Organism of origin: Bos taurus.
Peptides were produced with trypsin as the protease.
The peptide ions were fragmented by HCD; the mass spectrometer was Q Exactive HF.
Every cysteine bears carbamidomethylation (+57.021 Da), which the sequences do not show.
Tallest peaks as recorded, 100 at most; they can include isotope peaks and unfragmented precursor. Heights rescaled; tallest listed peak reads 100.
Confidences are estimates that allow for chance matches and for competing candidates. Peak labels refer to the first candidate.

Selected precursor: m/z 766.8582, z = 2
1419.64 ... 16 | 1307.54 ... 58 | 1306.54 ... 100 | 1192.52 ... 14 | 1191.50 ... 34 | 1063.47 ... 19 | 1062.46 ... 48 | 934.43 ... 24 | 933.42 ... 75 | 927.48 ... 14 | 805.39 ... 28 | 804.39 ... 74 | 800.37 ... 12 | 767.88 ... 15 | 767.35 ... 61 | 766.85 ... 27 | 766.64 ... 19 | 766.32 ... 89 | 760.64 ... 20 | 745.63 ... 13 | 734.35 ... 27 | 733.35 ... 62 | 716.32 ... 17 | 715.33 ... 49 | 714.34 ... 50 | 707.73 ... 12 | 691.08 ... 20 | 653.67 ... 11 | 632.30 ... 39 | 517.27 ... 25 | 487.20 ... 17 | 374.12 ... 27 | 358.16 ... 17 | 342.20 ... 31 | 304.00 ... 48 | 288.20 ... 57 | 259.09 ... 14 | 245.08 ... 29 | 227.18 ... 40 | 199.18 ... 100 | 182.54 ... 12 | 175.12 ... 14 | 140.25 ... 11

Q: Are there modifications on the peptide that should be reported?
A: No.

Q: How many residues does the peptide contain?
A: Residues: 13.

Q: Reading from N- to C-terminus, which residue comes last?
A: R, that is, arginine.

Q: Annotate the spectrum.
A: 175.12 y1, 199.18 a2, 227.18 b2, 245.08 int. DE, 259.09 int. EE, 288.20 y2, 342.20 b3, 358.16 int. LDE, 374.12 int. DEE, 487.20 int. LDEE, 517.27 y4, 632.30 y5, 716.32 y6-NH3, 733.35 y6, 734.35 y6+i, 766.85 precursor²⁺, 800.37 b7, 804.39 y7, 805.39 y7+i, 933.42 y8, 934.43 y8+i, 1062.46 y9, 1063.47 y9+i, 1191.50 y10, 1306.54 y11, 1307.54 y11+i, 1419.64 y12

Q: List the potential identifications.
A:
  LLDEEEATDNDLR (very strong, 99%)

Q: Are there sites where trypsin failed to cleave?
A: Count: 0.

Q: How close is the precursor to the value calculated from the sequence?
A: The deviation from the calculated m/z of 766.8574 is +1.1 ppm.

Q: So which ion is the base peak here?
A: The ion y11 accounts for m/z 1306.54: the last 11 residues (DEEEATDNDLR), charge 1+.

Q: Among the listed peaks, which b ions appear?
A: b2, b3 and b7.